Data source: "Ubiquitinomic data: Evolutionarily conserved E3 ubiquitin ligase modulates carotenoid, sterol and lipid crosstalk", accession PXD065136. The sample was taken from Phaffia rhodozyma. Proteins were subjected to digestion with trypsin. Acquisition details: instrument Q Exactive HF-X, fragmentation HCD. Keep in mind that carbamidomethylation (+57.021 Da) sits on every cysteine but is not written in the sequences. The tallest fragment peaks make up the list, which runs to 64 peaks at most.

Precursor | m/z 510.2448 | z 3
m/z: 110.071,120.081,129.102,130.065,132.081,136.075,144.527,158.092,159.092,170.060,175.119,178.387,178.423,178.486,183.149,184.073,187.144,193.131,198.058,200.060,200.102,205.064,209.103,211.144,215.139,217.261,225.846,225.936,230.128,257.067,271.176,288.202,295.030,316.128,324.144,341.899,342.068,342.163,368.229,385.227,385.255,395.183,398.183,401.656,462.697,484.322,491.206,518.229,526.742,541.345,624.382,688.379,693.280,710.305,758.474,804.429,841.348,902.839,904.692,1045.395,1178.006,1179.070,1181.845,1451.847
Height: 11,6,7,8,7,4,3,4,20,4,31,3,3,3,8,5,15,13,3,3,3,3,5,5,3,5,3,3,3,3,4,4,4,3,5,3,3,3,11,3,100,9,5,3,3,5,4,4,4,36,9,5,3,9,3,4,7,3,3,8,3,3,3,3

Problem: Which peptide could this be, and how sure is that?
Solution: WAHWEMM[Oxidation]GVPLR (confidence 0.99)

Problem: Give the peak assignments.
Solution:
imm(H): 110.071
y1-NH3: 158.092
imm(W): 159.092
y1: 175.119
PL-CO internal: 183.149
y3++: 193.131
M[Oxidation]G internal: 205.064
AH internal: 209.103
PL internal: 211.144
a2: 230.128
y5++: 271.176
y2: 288.202
WE internal: 316.128
HW internal: 324.144
y3-NH3: 368.229
y3: 385.255
b3: 395.183
y4: 484.322
y5: 541.345
y6-CH4SO: 624.382
y6: 688.379
b5: 710.305
b6: 841.348
b8: 1045.395

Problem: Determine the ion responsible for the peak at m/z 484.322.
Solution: The m/z 484.322 peak is y4, meaning the last 4 residues (VPLR), charge 1+.

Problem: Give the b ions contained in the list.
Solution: b3, b5, b6 and b8.

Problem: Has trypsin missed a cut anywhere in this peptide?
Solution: None.

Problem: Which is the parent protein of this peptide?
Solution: proline--tRNA ligase (A0A0F7SWX8), residues 555 to 566.